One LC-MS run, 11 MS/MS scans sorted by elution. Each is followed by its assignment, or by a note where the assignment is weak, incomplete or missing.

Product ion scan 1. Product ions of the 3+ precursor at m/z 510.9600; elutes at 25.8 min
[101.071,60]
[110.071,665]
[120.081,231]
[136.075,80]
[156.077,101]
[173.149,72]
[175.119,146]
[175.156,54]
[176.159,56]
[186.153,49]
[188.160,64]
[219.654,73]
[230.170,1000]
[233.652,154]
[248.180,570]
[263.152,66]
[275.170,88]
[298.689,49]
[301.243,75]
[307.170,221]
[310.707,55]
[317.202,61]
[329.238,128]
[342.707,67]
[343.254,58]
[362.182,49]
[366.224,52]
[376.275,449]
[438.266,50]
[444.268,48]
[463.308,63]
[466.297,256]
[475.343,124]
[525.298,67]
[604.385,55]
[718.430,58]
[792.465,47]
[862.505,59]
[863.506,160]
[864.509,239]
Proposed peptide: (+229.16)-VHM(+15.99)VTNEVK(+229.16) (0.95)
Calculated mass: 1529.8641 Da
Measured neutral mass: 1529.858 Da
Peak identities: 110.071 -> H immonium, 230.170 -> intact tag, 233.652 -> b2 2+, 301.243 -> a1, 307.170 -> b3 2+, 329.238 -> b1, 376.275 -> y1, 466.297 -> b2, 475.343 -> y2, 604.385 -> y3, 718.430 -> y4

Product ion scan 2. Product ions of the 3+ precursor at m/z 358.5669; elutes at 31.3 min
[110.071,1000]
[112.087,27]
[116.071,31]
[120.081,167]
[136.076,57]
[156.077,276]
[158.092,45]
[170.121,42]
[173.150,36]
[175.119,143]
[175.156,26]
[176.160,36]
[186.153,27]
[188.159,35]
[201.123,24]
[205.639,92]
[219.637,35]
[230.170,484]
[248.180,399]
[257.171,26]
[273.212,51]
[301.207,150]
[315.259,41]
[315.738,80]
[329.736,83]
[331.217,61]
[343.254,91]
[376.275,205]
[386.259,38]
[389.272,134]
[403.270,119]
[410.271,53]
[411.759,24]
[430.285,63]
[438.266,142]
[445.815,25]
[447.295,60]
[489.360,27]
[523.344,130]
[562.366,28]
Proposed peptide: unknown
Measured neutral mass: 1072.679 Da

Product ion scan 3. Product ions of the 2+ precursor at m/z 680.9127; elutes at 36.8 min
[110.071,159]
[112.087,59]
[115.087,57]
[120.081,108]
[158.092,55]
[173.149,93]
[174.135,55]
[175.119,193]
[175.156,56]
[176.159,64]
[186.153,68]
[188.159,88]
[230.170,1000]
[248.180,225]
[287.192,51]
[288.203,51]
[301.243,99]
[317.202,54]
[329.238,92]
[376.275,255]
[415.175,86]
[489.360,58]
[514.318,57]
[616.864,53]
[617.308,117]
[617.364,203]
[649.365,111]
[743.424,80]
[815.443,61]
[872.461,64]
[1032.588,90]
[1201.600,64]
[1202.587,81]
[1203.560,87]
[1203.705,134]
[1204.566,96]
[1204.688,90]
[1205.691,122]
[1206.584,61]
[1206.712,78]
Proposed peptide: (+229.16)-VGQSEAALK(+229.16) (0.65) or none of these (0.35)
Measured neutral mass: 1359.811 Da
Peak identities: 230.170 -> intact tag, 301.243 -> a1, 329.238 -> b1, 376.275 -> y1, 489.360 -> y2, 514.318 -> b3, 872.461 -> b7, 1032.588 -> y8

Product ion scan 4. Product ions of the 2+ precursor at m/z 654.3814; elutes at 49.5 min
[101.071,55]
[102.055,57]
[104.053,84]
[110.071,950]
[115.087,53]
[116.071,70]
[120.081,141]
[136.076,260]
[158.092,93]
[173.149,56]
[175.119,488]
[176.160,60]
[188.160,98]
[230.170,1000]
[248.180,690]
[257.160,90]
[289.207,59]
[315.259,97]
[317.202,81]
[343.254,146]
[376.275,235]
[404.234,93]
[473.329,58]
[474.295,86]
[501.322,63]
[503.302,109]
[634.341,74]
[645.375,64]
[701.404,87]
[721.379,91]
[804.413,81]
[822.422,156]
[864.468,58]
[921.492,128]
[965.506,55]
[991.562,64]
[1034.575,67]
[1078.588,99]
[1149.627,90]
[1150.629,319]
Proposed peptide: unassigned
Measured neutral mass: 1306.748 Da

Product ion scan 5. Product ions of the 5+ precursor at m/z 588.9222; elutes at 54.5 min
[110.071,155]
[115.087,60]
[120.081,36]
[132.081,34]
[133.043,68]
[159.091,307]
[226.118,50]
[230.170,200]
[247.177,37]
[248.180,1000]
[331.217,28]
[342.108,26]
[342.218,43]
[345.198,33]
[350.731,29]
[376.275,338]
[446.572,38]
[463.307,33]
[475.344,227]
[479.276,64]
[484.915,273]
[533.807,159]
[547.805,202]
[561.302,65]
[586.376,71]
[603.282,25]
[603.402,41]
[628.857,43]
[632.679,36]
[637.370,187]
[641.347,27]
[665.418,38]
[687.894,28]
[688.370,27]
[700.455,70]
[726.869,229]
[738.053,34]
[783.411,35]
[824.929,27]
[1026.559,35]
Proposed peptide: unassigned
Measured neutral mass: 2939.575 Da

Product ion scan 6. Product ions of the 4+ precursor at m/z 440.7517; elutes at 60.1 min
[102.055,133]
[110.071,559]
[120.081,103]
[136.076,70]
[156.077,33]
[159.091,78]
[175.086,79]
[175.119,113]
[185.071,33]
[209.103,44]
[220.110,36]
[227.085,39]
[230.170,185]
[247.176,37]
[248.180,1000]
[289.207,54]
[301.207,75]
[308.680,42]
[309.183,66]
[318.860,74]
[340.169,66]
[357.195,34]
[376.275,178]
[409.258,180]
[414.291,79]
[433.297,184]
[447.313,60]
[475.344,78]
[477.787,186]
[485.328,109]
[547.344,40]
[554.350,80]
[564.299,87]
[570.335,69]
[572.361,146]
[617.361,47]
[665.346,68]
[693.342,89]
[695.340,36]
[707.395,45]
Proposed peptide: no confident match
Measured neutral mass: 1758.978 Da

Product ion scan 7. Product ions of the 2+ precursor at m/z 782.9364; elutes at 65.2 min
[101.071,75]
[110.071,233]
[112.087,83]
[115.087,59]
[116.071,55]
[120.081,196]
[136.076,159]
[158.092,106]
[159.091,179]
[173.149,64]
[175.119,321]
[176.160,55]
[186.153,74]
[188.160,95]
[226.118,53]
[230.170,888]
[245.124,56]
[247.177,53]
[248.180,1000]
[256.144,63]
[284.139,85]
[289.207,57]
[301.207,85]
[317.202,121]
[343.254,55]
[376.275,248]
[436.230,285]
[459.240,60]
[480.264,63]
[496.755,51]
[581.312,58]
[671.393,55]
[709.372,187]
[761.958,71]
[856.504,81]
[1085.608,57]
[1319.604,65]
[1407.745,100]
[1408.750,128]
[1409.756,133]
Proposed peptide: (+229.16)-SYTQPWLVVSR (0.85) or none of these (0.15)
Calculated mass: 1563.8612 Da
Measured neutral mass: 1563.858 Da
Peak identities: 101.071 -> Q immonium, 112.087 -> R-NH3 immonium, 136.076 -> Y immonium, 158.092 -> y1-NH3, 159.091 -> W immonium, 175.119 -> y1, 230.170 -> intact tag, 245.124 -> y2-NH3, 289.207 -> a1, 317.202 -> b1, 480.264 -> b2, 581.312 -> b3, 709.372 -> b4, 856.504 -> y7, 1085.608 -> y9

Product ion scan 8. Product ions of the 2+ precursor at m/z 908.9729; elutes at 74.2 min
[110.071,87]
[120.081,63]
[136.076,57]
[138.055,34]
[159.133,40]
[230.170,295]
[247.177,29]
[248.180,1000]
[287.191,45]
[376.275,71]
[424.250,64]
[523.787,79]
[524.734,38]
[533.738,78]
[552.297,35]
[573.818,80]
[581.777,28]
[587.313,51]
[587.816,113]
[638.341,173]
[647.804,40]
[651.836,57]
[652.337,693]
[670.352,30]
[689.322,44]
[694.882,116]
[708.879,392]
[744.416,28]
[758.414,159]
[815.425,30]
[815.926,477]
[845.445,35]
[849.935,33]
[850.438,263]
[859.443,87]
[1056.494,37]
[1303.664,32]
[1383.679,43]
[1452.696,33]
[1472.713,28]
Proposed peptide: not identified
Measured neutral mass: 1815.931 Da

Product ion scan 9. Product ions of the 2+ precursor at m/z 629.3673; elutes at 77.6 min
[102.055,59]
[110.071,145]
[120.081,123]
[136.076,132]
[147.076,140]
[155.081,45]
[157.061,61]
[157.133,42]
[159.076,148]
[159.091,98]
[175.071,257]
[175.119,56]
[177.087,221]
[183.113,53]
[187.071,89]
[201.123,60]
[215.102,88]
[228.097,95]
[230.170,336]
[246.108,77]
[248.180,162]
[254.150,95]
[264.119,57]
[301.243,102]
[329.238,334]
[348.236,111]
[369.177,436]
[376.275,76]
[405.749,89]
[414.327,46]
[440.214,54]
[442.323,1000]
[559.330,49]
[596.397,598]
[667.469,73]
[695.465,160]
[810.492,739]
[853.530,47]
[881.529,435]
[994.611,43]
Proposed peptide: (+229.16)-VLPGVDALSSA (0.98)
Calculated mass: 1256.7179 Da
Measured neutral mass: 1256.720 Da
Peak identities: 147.076 -> internal SS-CO, 155.081 -> internal PG, 157.061 -> internal SS-H2O, 159.076 -> y2-H2O, 175.071 -> internal SS, 177.087 -> y2, 183.113 -> internal LS-H2O, 187.071 -> internal DA, 201.123 -> internal LS, 215.102 -> internal VD, 230.170 -> intact tag, 246.108 -> y3-H2O, 254.150 -> internal PGV, 264.119 -> y3, 301.243 -> a1, 329.238 -> b1, 369.177 -> internal PGVD, 414.327 -> a2, 440.214 -> internal PGVDA, 442.323 -> b2, 596.397 -> b4, 667.469 -> a5, 695.465 -> b5, 810.492 -> b6, 853.530 -> a7, 881.529 -> b7, 994.611 -> b8

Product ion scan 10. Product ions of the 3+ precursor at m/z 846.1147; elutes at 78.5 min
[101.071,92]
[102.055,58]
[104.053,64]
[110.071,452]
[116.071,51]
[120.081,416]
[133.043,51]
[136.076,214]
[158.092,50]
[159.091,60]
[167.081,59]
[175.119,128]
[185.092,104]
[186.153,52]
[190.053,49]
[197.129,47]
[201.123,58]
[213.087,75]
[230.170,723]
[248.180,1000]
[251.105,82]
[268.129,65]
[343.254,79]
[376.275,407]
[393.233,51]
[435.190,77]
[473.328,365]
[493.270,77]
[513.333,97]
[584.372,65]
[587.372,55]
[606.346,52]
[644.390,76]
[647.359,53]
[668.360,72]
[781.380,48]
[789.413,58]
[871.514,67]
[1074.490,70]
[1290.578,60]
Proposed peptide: none found
Measured neutral mass: 2535.322 Da

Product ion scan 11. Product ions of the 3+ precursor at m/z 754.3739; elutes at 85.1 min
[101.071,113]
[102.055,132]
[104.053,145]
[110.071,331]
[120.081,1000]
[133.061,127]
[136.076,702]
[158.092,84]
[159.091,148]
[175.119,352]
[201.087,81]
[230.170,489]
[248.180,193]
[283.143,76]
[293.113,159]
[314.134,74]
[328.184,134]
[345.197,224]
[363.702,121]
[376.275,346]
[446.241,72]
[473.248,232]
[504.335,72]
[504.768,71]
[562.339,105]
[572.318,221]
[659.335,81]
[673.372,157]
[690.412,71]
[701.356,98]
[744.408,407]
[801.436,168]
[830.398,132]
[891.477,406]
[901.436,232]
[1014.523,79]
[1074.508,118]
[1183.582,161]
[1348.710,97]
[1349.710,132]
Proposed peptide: (+229.16)-DVQTAFYEIAEEVGGM(+15.99)TR (0.70) or none of these (0.30)
Measured neutral mass: 2260.100 Da
Peak identities: 101.071 -> Q immonium, 102.055 -> E immonium, 104.053 -> M immonium, 120.081 -> F immonium, 136.076 -> Y immonium, 158.092 -> y1-NH3, 175.119 -> y1, 201.087 -> internal AE, 230.170 -> intact tag, 293.113 -> internal YE, 345.197 -> b1, 473.248 -> y5-CH4SO, 572.318 -> b3, 673.372 -> b4, 701.356 -> y7-CH4SO, 744.408 -> b5, 830.398 -> y8-CH4SO, 891.477 -> b6, 901.436 -> y9-CH4SO, 1014.523 -> y10-CH4SO, 1183.582 -> b8

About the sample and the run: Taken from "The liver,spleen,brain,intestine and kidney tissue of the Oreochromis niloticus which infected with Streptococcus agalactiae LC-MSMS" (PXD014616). Sampled organism(s): Oreochromis niloticus niloticus. Nile tilapia were infected with a virulent Streptococcus agalactiae strain (HN016) or its attenuated passage-derived strain (YM001), alongside uninfected controls, to study how the pathogen causes acute meningitis. Host tissues were analysed by TMT-labelled quantitative proteomics with high-pH peptide fractionation. The proteins were cleaved with trypsin. These are HCD spectra acquired on Q Exactive.